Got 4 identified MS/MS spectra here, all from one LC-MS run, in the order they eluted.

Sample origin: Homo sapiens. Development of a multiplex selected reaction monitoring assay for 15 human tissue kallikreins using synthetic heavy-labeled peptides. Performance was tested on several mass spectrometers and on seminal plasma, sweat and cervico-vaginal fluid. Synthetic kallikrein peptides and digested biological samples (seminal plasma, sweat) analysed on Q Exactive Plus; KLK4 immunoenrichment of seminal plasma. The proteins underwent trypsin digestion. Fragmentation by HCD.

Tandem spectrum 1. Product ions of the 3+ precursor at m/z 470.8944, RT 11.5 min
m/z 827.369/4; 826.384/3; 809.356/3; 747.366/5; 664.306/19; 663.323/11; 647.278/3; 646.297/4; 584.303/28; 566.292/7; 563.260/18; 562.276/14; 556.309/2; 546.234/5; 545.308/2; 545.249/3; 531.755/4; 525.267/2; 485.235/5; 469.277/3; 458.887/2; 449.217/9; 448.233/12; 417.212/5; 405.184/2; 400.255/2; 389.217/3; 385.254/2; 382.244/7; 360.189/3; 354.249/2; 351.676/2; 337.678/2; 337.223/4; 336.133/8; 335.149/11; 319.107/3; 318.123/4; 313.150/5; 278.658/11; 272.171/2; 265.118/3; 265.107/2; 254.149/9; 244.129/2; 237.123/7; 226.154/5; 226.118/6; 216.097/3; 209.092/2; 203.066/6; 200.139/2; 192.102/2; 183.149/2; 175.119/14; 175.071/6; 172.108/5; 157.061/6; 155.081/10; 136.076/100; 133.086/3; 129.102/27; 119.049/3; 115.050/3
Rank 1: SDKPGVYTN[+0.9840]IC[+57.0215]R
ID confidence: firm
Peak labels: 136.076 -> Imm-Y, 155.081 -> int PG, 175.071 -> a2, 175.119 -> y1, 203.066 -> b2, 226.154 -> int KP, 237.123 -> int YT-CO, 244.129 -> int DK, 254.149 -> int PGV, 265.118 -> int YT, 313.150 -> b3-H2O, 318.123 -> y2-NH3, 335.149 -> y2, 382.244 -> int KPGV, 405.184 -> y6-H2O²⁺, 417.212 -> int PGVY, 448.233 -> y3, 485.235 -> b5, 531.755 -> y9-H2O²⁺, 545.249 -> y4-H2O, 546.234 -> y4-NH3, 556.309 -> a6, 563.260 -> y4, 566.292 -> b6-H2O, 584.303 -> b6, 646.297 -> y5-H2O, 647.278 -> y5-NH3, 664.306 -> y5, 747.366 -> b7, 809.356 -> y6-H2O, 827.369 -> y6

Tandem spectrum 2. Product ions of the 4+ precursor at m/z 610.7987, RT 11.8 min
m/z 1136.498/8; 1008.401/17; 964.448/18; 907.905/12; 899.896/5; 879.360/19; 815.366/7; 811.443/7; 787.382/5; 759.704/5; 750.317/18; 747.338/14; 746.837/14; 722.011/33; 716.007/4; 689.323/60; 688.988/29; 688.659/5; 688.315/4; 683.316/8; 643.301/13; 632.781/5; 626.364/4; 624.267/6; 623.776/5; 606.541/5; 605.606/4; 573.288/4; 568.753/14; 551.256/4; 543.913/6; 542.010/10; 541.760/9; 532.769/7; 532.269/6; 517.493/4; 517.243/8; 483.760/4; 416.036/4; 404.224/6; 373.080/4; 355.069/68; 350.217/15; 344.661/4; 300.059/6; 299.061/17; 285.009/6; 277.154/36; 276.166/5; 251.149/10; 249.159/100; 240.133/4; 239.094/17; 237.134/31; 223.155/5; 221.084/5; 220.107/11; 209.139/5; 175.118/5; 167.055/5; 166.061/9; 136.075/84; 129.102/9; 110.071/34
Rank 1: YIVHLGQHN[+0.9840]LQKEEGC[+57.0215]EQTR
ID confidence: firm
Peak labels: 110.071 -> Imm-H, 136.075 -> Imm-Y, 175.118 -> y1, 209.139 -> int VH-CO, 223.155 -> int HL-CO, 237.134 -> int VH, 249.159 -> a2, 251.149 -> int HL, 276.166 -> y2, 277.154 -> b2, 350.217 -> int IVH, 404.224 -> y3, 532.269 -> b9²⁺, 532.769 -> b9²⁺ iso1, 541.760 -> y18⁴⁺, 542.010 -> y18⁴⁺ iso1, 543.913 -> y13³⁺, 568.753 -> y9²⁺, 605.606 -> y15³⁺, 606.541 -> precursor-NH3⁴⁺, 623.776 -> y10-H2O²⁺, 624.267 -> y10-NH3²⁺, 626.364 -> b5, 632.781 -> y10²⁺, 643.301 -> y16³⁺, 688.988 -> y17³⁺, 689.323 -> y11²⁺, 722.011 -> y18³⁺, 746.837 -> y12²⁺, 747.338 -> y12²⁺ iso1, 750.317 -> y6, 759.704 -> y19³⁺, 811.443 -> b7, 815.366 -> y13²⁺, 879.360 -> y7, 907.905 -> y15²⁺, 964.448 -> y16²⁺, 1008.401 -> y8, 1136.498 -> y9

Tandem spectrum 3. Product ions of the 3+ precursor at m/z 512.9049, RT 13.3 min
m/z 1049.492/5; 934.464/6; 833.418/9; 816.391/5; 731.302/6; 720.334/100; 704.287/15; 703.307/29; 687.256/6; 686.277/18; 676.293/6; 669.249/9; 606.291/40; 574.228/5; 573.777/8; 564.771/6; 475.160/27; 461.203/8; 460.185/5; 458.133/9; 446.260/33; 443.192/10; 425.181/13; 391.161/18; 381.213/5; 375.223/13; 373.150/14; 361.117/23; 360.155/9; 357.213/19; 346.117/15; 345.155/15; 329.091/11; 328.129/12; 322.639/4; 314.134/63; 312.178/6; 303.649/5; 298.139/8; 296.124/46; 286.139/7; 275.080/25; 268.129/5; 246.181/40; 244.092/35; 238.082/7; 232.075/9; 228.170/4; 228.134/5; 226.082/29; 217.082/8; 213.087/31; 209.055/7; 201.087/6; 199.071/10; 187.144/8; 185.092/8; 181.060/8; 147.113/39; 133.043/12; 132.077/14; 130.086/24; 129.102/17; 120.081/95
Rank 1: ENFPDTLNC[+57.0215]AEVK
ID confidence: firm
Peak labels: 120.081 -> Imm-F, 129.102 -> y1-H2O, 130.086 -> y1-NH3, 133.043 -> Imm-C(cam), 147.113 -> y1, 185.092 -> int PD-CO, 199.071 -> int DT-H2O, 201.087 -> int AE, 213.087 -> int PD, 217.082 -> int DT, 226.082 -> b2-H2O, 228.134 -> int LN, 228.170 -> y2-H2O, 232.075 -> int C[+57.0215]A, 244.092 -> b2, 246.181 -> y2, 275.080 -> int NC[+57.0215], 296.124 -> int PDT-H2O, 303.649 -> y5²⁺, 314.134 -> int PDT, 346.117 -> int NC[+57.0215]A, 357.213 -> y3-H2O, 360.155 -> int FPD, 361.117 -> int C[+57.0215]AE, 373.150 -> b3-H2O, 375.223 -> y3, 391.161 -> b3, 446.260 -> y4, 460.185 -> int C[+57.0215]AEV, 461.203 -> int FPDT, 475.160 -> int NC[+57.0215]AE, 564.771 -> y10-H2O²⁺, 573.777 -> y10²⁺, 606.291 -> y5, 676.293 -> a6, 686.277 -> b6-H2O, 687.256 -> b6-NH3, 703.307 -> y6-NH3, 704.287 -> b6, 720.334 -> y6, 816.391 -> y7-NH3, 833.418 -> y7, 934.464 -> y8, 1049.492 -> y9

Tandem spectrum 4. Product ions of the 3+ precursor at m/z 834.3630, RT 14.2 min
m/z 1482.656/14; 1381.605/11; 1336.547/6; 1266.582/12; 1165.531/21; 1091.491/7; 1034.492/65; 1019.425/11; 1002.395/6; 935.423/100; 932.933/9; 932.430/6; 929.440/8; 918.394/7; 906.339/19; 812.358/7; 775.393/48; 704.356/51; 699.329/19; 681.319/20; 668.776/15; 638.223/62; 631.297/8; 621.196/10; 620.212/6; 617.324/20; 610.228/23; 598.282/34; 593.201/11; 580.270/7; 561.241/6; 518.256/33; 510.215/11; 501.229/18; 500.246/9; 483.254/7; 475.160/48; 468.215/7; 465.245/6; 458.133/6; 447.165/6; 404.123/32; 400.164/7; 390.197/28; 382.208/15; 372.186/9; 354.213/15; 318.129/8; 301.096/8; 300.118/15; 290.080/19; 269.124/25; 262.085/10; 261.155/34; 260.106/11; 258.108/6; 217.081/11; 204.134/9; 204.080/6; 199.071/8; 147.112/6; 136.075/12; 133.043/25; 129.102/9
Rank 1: C[+57.0215]ENAYPGNITDTMVC[+57.0215]ASVQEGGK
ID confidence: firm
Peak labels: 129.102 -> y1-H2O, 133.043 -> a1, 136.075 -> Imm-Y, 147.112 -> y1, 199.071 -> int TD-H2O, 204.134 -> y2, 217.081 -> int TD, 258.108 -> int QE, 260.106 -> int VC[+57.0215], 261.155 -> y3, 262.085 -> a2, 269.124 -> int PGN, 290.080 -> b2, 300.118 -> int TDT-H2O, 318.129 -> int TDT, 372.186 -> y4-H2O, 382.208 -> int PGNI, 390.197 -> y4, 404.123 -> b3, 447.165 -> a4, 458.133 -> b4-NH3, 468.215 -> y9²⁺, 475.160 -> b4, 483.254 -> int PGNIT, 500.246 -> y5-H2O, 501.229 -> y5-NH3, 518.256 -> y5, 598.282 -> int PGNITD, 610.228 -> a5, 617.324 -> y6, 620.212 -> b5-H2O, 621.196 -> b5-NH3, 638.223 -> b5, 704.356 -> y7, 775.393 -> y8, 906.339 -> b8, 918.394 -> y9-NH3, 932.430 -> y18²⁺, 932.933 -> y18²⁺ iso1, 935.423 -> y9, 1002.395 -> b9-NH3, 1019.425 -> b9, 1034.492 -> y10, 1165.531 -> y11, 1266.582 -> y12, 1336.547 -> b12, 1381.605 -> y13, 1482.656 -> y14